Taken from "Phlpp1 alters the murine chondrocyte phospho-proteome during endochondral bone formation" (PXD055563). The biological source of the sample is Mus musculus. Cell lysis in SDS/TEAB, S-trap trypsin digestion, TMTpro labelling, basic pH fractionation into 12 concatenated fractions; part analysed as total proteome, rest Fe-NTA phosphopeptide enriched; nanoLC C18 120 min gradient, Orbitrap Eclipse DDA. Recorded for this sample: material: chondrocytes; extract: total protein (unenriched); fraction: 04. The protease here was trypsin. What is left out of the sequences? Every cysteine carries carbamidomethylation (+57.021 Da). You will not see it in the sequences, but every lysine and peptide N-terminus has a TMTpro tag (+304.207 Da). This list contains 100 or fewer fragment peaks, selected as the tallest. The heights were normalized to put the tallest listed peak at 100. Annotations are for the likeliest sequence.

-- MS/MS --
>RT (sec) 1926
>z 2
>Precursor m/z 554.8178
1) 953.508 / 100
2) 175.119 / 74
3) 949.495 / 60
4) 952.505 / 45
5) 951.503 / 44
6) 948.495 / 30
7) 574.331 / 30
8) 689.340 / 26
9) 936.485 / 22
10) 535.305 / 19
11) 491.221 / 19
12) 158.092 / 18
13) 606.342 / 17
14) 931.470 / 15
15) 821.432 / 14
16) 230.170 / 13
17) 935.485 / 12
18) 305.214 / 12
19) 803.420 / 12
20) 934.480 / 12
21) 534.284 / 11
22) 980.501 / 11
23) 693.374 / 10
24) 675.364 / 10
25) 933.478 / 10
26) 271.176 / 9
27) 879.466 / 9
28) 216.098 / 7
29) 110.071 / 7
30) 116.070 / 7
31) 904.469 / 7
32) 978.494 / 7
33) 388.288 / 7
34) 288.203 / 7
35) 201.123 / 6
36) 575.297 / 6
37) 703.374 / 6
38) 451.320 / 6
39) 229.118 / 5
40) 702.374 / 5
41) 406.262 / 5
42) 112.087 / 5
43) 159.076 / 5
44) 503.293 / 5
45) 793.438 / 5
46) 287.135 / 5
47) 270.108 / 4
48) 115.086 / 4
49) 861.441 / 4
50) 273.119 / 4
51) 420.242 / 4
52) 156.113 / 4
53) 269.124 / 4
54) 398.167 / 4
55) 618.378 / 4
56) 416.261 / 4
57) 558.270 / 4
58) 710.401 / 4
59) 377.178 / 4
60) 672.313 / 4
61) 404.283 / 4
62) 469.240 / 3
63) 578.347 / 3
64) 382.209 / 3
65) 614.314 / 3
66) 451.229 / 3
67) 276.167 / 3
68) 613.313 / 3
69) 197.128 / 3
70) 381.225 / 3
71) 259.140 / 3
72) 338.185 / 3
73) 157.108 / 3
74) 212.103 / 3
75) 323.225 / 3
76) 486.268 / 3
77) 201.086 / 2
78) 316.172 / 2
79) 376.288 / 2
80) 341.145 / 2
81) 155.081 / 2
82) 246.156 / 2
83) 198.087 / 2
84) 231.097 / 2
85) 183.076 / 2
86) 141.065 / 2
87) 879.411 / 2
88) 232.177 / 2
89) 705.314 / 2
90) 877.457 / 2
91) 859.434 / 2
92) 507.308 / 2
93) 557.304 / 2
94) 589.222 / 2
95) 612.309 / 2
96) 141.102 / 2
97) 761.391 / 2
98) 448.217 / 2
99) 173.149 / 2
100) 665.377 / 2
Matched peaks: 112.087 R-NH3 immonium | 157.108 y1-H2O | 158.092 y1-NH3 | 175.119 y1 | 269.124 int. ASQ-H2O | 271.176 y2-NH3 | 287.135 int. ASQ | 288.203 y2 | 305.214 cleaved tag | 406.262 b1 | 416.261 y3 | 486.268 y4-NH3 | 503.293 y4 | 507.308 a2 | 535.305 b2 | 557.304 y5-NH3 | 574.331 y5 | 578.347 a3 | 606.342 b3 | 665.377 a4 | 675.364 b4-H2O | 693.374 b4 | 703.374 y6 | 793.438 a5 | 803.420 b5-H2O | 821.432 b5
Possible peptides:
1. TEASQIR	confident, 99%
Molecular formula: C40[13C]7H82N12[15N]2O16
Calculated mass: 1107.6209 Da
Explained intensity: 31%
Bonds covered: 6 of 6
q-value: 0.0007
Organism: Mus musculus